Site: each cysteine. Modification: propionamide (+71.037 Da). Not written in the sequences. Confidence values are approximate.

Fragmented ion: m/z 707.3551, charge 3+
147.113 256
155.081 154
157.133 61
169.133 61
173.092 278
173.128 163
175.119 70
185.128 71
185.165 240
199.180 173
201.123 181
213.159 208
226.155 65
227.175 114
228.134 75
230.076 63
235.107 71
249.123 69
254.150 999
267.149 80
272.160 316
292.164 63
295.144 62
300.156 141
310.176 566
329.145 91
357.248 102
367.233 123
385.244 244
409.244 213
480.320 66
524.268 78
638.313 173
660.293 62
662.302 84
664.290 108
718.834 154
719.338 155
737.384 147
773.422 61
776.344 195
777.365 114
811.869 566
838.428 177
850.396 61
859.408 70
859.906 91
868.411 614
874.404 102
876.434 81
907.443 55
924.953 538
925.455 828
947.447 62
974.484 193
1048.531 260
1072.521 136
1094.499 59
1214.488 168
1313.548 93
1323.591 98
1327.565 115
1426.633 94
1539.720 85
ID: ATVLLADINDFSTVNDVYK, carrying a sodium ion in place of a proton (+21.982 Da) at an undetermined site, 90%
Protein match: 2-iminobutanoate/2-iminopropanoate deaminase (RIDA, Q3T114)
Residues: 79-97
Protein's organism: Bos taurus
Measured neutral mass: 2119.043 Da
Peak assignments:
254.15  b3-H2O
925.46  y8
868.41  y15++
310.18  y2
811.87  y14++
924.95  y16++
272.16  b3
173.09  b2
1048.53  b10
147.11  y1
385.24  b4
185.17  int(VL-CO)
409.24  y3
213.16  int(VL)
776.34  y13++
974.48  y17++
201.12  int(TV)
838.43  y7
638.31  y5
199.18  int(LL-CO)
173.13  int(TV-CO)
719.34  y12++ 13C
155.08  b2-H2O
718.83  y12++
737.38  y6
300.16  int(LAD)
1072.52  y9
367.23  b4-H2O
227.18  int(LL)
357.25  a4
1323.59  y11
859.91  y15-NH3++
329.15  int(VND)
662.30  y11++
524.27  y4
228.13  int(IN)
235.11  int(FS)
185.13  int(LA)
859.41  y15-H2O++
480.32  b5-H2O
230.08  int(ND)
292.16  y2-H2O
157.13  int(LA-CO)
907.44  y8-H2O

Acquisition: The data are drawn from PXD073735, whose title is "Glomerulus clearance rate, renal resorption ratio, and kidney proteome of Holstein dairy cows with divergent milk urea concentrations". The sample comes from Bos taurus. Digestion enzyme: trypsin. The instrument was Q Exactive HF.